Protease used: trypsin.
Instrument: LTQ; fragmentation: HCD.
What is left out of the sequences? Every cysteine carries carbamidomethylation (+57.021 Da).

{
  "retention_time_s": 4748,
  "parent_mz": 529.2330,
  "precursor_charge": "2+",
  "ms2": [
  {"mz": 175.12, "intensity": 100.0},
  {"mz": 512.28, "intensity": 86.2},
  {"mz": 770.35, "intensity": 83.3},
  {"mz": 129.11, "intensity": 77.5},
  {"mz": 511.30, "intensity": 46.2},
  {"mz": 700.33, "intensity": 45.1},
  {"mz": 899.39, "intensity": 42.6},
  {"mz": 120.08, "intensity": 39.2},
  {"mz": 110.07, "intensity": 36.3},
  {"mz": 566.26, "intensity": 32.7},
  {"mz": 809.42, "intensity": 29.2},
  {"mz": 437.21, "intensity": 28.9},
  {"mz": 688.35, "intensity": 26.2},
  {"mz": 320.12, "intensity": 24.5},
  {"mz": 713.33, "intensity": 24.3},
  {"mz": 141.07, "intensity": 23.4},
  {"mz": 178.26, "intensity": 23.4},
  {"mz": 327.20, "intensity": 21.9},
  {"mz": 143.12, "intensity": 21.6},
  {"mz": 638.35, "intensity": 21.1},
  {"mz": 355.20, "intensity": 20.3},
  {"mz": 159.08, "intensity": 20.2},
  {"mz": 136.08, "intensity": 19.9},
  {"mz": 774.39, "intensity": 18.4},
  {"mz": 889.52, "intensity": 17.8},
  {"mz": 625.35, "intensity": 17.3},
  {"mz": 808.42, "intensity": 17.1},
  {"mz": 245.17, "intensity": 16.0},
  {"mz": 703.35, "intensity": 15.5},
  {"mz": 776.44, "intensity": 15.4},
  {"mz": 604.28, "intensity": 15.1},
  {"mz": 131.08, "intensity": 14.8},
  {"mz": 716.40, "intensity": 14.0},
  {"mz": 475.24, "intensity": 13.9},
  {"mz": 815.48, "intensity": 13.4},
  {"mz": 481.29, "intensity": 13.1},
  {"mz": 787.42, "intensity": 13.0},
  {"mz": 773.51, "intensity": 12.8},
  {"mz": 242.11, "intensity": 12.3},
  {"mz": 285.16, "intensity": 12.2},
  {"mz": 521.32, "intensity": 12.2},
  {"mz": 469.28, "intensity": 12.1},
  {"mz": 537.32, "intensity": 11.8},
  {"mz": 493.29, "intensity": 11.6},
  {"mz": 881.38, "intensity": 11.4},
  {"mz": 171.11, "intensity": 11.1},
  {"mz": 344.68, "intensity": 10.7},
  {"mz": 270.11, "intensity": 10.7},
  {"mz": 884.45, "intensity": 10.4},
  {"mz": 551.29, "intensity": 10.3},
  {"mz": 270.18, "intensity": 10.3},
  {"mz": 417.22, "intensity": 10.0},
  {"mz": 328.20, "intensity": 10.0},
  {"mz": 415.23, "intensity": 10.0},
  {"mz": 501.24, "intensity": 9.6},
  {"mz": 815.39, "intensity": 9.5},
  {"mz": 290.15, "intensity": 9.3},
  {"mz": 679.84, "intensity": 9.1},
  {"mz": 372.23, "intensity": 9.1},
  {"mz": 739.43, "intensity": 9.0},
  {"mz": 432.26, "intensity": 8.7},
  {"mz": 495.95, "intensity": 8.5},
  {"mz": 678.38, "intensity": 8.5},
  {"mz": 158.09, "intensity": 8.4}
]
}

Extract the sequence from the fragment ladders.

The precursor at m/z 529.2330, charge 2+, has a neutral mass of 1056.451 Da.

y series (read from the C-terminus; start 19.018, water plus a proton):
y1 175.12: +156.10 = R
y2 290.15: +115.03 = D
y3 437.21: +147.06 = F
y4 566.26: +129.05 = E
y5 713.33: +147.07 = F
y6 770.35: +57.02 = G
y7 899.39: +129.04 = E
Intact peptide (MH+) less the final y ion: 158.07 = a gap that could be A + S, or G + T

These steps get as far as [158.07 Da]EGFEFDR, leaving the gaps open.

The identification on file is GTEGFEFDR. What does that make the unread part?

Gap 158.07 -> GT (158.069)
The peptide's calculated mass is 1056.451 Da.

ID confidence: 0.99
Marked peaks: 175.12 (y1), 290.15 (y2), 437.21 (y3), 566.26 (y4), 713.33 (y5), 770.35 (y6), 899.39 (y7), 159.08 (b2), 158.09 (y1-NH3), 881.38 (y7-H2O), 141.07 (b2-H2O), 270.11 (b3-H2O), 131.08 (a2), 120.08 (F immonium)
Looks chimeric with: REDIADIAVEHYR, charge 3, m/z 529.60; its peaks: 475.24 (y3), 604.28 (y4), 700.33 (b6), 703.35 (y5), 774.39 (y6), 884.45 (b8)